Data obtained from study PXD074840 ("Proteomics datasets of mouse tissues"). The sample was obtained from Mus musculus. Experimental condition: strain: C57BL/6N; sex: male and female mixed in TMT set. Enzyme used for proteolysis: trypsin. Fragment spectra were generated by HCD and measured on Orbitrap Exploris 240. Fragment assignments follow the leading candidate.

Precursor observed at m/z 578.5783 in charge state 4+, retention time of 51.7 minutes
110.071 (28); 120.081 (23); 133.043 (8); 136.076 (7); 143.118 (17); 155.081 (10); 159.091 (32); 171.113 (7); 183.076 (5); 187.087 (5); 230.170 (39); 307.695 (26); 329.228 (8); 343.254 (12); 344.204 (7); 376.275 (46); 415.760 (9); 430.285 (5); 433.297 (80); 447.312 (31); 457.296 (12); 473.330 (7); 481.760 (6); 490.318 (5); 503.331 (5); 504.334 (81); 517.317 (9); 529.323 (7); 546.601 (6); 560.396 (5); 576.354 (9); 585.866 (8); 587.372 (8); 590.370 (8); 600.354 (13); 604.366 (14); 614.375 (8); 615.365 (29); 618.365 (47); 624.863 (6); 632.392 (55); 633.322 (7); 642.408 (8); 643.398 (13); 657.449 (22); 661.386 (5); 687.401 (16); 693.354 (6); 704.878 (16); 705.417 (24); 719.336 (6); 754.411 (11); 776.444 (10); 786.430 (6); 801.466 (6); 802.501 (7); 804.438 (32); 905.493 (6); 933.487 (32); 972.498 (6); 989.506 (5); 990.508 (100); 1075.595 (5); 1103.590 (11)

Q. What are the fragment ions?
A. y1 +K[TMT6plex] = 376.275, y2 +A = 447.312, y3 +E = 576.354, y7++ = 624.863, y8++ +C[Carbamidomethyl] = 704.878, y9++ +V = 754.411, b3 +[TMT6plex]-VGA = 457.296, b4 +F = 604.366, b5 +T = 705.417, y2-NH3 = 430.285, b5-H2O = 687.401, internal C[Carbamidomethyl]K[TMT6plex]D = 633.322, imm. F = 120.081, imm. C(cam) = 133.043, cleaved tag = 230.170

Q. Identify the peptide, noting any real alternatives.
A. [TMT6plex]-VGAFTVVC[Carbamidomethyl]K[TMT6plex]DAEEAK[TMT6plex]
Posterior probability: 0.99
Apparently also in the isolation window: [TMT6plex]-LSSTWEGIQAGK[TMT6plex]/3 at m/z 579.00, with y2 = 433.297, y3 = 504.334, b3 = 517.317, b4 = 618.365, y4 = 632.392, y6 = 802.501, b6 = 933.487, b7 = 990.508, b8 = 1103.590